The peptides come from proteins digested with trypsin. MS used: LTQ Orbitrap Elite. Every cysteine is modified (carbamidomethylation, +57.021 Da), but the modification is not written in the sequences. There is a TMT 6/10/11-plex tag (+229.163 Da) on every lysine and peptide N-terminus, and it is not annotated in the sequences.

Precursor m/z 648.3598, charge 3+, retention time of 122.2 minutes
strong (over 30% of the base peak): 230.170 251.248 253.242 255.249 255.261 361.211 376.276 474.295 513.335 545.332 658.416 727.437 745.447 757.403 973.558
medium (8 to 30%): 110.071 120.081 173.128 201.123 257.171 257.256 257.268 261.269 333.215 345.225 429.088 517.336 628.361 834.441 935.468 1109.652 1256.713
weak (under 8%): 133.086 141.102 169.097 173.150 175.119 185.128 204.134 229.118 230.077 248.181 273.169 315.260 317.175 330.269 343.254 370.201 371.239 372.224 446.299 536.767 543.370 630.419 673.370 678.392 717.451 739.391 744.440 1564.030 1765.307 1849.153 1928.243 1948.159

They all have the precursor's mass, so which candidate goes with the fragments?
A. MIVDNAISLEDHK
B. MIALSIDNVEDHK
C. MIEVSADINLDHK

(B)
For the b and y ions, the match counts are 7 for A, 11 for B and 6 for C.

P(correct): 99%
Peak annotations:
545.33 b3
230.17 intact tag
745.45 b5
658.42 b4
513.34 y2
376.28 y1
474.30 b2
973.56 b7
361.21 b1
757.40 y4
727.44 b5-18
628.36 y3
110.07 H immonium
257.17 y2^2
173.13 int. LS-28
201.12 int. LS
333.22 a1
517.34 a3
630.42 a4
717.45 a5
230.08 int. DN
370.20 y4-18^2
739.39 y4-18
229.12 int. ID
446.30 a2
185.13 int. IA